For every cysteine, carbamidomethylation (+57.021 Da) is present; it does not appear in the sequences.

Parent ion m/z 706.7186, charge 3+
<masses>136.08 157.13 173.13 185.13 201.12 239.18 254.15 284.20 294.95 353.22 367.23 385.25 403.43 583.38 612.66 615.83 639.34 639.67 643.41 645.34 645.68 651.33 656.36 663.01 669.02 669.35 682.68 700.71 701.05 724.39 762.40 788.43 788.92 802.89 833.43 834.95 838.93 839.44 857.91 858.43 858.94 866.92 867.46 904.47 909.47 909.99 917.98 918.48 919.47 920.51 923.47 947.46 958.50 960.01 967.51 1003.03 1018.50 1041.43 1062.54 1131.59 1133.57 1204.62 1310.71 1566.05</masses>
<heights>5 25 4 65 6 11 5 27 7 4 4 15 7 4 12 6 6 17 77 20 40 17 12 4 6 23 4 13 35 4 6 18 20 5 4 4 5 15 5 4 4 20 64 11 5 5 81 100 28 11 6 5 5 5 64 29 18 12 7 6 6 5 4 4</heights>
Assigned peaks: {"867.46": "y_8", "1310.71": "y_12", "724.39": "y_13^2+ +H", "788.43": "y_15^2+ +GA", "838.93": "y_16^2+ +T", "917.98": "y_18^2+ +TG", "967.51": "y_19^2+ +V", "645.34": "y_19^3+", "1003.03": "y_20^2+ +A", "669.02": "y_20^3+", "185.13": "b_2 +IA", "284.20": "b_3 +V", "385.25": "b_4 +T", "858.94": "y_17-NH3^2+", "909.47": "y_18-NH3^2+", "367.23": "b_4-H2O", "958.50": "b_11-H2O", "157.13": "a_2", "700.71": "p-H2O^3+", "701.05": "p-NH3^3+", "173.13": "int VT-CO", "201.12": "int VT", "136.08": "imm. Y", "645.68": "y_19^3+ isotope", "788.92": "y_15^2+ isotope", "918.48": "y_18^2+ isotope"}
Peptide call: IAVTGTGAHPAFKYLAQTSGK
Reliability: 90%
Other possibilities: none found
PTMs: none
Molecular formula: C96H152N26O28
Bonds covered: 9 of 20
Precursor neutral mass: 2117.134 Da
Order taken from the database: G7-A8, P10-K13, Y14-K21

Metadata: The sample derives from Homo sapiens. Digestion of the proteins employed trypsin. Note that fragmentation was by HCD.